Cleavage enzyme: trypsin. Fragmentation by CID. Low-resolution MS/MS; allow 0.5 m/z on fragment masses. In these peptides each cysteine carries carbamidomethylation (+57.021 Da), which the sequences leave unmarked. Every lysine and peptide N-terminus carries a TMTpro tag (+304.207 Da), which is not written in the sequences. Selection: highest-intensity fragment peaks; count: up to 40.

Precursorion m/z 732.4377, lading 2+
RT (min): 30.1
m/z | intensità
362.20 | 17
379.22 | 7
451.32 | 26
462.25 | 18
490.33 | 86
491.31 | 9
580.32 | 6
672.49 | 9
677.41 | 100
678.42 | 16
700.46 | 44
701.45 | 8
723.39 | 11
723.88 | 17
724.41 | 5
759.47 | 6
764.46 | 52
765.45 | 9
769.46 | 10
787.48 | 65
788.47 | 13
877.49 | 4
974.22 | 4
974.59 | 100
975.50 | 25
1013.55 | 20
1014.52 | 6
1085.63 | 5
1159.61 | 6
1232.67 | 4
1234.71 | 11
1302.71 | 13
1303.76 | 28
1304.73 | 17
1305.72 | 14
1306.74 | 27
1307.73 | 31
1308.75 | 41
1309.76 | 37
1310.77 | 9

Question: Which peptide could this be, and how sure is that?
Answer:
1. GQPLSPEK (confidence 99%)

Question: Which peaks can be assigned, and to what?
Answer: y1 451.32; y2 580.32; y3 677.41; y4 764.46; y5 877.49; y6 974.59; b1 362.20; b2 490.33; b4 700.46; b5 787.48; b7 1013.55; y7-NH3 1085.63; b5-H2O 769.46; a2 462.25; a4 672.49; a5 759.47; p-H2O++ 723.39; b2 iso1 491.31; y3 iso1 678.42; b4 iso1 701.45; y4 iso1 765.45; b5 iso1 788.47; y6 iso1 975.50; b7 iso1 1014.52